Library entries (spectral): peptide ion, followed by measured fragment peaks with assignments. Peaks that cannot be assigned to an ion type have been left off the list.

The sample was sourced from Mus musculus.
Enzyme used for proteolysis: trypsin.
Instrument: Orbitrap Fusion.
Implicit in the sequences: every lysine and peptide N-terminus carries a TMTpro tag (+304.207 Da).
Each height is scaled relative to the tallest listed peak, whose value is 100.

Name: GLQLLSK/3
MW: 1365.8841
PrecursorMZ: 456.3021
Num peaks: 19
173.129 2 internal LS-CO
201.124 2 internal LS
269.680 1 y2 2+
305.215 6 cleaved tag
334.242 2 a1
362.237 43 b1
447.326 15 a2
451.321 22 y1
475.321 59 b2
520.343 3 y2-H2O
538.354 61 y2
575.385 17 a3
603.380 100 b3
633.427 3 y3-H2O
651.438 11 y3
688.469 8 a4
699.437 1 b4-NH3
716.464 17 b4
764.522 3 y4
Certainty: confident, 99%

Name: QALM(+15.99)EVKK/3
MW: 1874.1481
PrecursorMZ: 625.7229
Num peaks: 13
305.215 62 cleaved tag
405.279 57 a1
433.275 73 b1
451.321 90 y1
504.311 58 b2
556.372 25 y4 2+
589.401 31 a3
604.392 100 parent-CH4SO 3+
617.397 70 b3
764.434 31 b4
829.475 49 b5-CH4SO
883.632 28 y2
928.546 32 b6-CH4SO
Certainty: confident, 99%